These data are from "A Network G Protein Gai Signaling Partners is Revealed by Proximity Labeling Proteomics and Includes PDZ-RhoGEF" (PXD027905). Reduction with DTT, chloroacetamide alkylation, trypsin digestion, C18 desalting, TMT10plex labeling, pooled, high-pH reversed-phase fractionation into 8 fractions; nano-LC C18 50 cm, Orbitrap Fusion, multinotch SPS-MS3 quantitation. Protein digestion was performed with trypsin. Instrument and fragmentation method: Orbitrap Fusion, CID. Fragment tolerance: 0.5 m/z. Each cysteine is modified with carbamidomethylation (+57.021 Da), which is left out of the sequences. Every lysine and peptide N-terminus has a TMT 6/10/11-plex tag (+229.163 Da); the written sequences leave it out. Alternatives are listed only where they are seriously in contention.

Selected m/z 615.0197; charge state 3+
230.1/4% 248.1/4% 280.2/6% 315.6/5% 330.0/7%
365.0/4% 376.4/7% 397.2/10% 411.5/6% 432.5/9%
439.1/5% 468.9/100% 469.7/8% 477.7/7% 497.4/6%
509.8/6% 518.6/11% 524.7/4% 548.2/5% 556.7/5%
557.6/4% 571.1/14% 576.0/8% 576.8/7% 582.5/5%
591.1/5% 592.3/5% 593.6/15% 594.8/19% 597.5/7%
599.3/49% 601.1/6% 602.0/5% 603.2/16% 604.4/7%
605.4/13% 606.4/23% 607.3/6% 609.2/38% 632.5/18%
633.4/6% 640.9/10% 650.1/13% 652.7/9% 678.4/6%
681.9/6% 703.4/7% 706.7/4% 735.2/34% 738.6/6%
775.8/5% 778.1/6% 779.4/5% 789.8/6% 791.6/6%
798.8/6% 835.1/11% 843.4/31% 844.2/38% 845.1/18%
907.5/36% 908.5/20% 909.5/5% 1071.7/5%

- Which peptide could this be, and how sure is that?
  * KAYDGFASIGISR: 0.99

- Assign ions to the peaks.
  432.5 is y4+; 632.5 is y6+; 703.4 is y7+; 907.5 is y9+; 593.6 is y11++; 468.9 is b4++; 571.1 is b6++; 606.4 is b7++; 650.1 is b8++; 706.7 is b9++; 735.2 is b10++; 791.6 is b11++; 835.1 is b12++; 640.9 is b8-H2O++; 609.2 is p-H2O+++; 633.4 is y6+ isotope; 908.5 is y9+ isotope

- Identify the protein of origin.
  EH domain-binding protein 1 (EHBP1, Q8NDI1), residues 506 to 518.

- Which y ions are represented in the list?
  y4, y6, y7, y9 and y11.

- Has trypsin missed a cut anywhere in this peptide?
  After K1; 1 in total.